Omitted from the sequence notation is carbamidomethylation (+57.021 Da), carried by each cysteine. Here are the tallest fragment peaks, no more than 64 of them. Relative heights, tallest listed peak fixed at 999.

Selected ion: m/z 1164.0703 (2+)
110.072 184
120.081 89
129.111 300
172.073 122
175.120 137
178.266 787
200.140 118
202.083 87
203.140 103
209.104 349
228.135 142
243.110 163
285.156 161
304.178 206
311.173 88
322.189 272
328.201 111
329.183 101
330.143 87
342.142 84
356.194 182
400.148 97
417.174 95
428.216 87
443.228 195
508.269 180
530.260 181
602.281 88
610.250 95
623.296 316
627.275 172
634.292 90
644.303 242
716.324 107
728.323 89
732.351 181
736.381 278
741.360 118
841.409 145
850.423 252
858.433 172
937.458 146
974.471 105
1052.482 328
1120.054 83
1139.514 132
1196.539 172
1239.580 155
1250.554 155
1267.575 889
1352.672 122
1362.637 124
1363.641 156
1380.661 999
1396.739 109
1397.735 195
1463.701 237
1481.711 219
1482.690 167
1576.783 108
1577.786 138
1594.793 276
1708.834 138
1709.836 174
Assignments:
ion	m/z
y2+	203.140
b2+	209.104
b3+	322.189
b4+	508.269
b5+	623.296
b6+	736.381
b7+	850.423
b8+	937.458
b9+	1052.482
b10+	1139.514
b11+	1196.539
b12+	1267.575
b12++	634.292
b13+	1380.661
b14+	1481.711
b14++	741.360
b15+	1594.793
b16+	1708.834
y4-H2O+	356.194
y5-NH3+	428.216
y7-NH3+	602.281
y8-NH3+	716.324
b3-H2O+	304.178
b12-NH3+	1250.554
b13-NH3+	1363.641
b14-H2O+	1463.701
b14-H2O++	732.351
b15-H2O+	1576.783
a12+	1239.580
a13+	1352.672
GN internal	172.073
LN-CO internal	200.140
NS internal	202.083
LN internal	228.135
AGN internal	243.110
GNL internal	285.156
TLN-H2O internal	311.173
TLN internal	329.183
SAGN internal	330.143
imm H	110.072
b15-H2O+ isotope	1577.786
b16+ isotope	1709.836
Candidate peptides:
#1 HALWDLNSDSGAITLNSSAGNLA, probability 99%
Formula: C99H155N29O36
Precursor error: +3.0 ppm
Matched intensity: 70%
Protein's organism: Rhizobium etli
Neutral mass: 2326.126 Da
Stretches of unproven order: H1-A2, S17-N21, L22-A23

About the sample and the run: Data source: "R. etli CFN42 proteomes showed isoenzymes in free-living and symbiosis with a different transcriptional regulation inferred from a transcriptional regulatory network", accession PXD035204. Species of origin: Rhizobium etli CFN 42. Enzymatic digestion was performed using trypsin. Setup: LTQ, HCD.